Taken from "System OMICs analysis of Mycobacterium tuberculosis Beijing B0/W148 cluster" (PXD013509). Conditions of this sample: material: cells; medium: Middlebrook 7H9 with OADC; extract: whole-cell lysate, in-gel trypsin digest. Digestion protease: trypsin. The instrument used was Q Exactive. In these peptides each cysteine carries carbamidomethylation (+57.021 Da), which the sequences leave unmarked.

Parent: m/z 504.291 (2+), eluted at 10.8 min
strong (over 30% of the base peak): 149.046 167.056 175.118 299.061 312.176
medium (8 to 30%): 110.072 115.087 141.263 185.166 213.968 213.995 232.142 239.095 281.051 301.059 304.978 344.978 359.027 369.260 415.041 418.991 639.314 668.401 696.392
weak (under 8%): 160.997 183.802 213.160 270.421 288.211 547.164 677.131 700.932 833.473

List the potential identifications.
* LVRPTEHR (98%)

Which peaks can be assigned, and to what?
y1+: 175.118
y2+: 312.176
b6+: 696.392
imm. H: 110.072
y5+: 639.314
b3+: 369.260
a2+: 185.166
a6+: 668.401
b7+: 833.473
b2+: 213.160

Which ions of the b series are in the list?
b2, b3, b6 and b7.

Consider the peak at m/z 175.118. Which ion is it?
The signal at m/z 175.118 is annotated y1+: the last residue (R), charge 1+.

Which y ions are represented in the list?
y1, y2 and y5.

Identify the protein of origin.
N-acetyltransferase Eis (eis, P9WFK7), residues 165 to 172.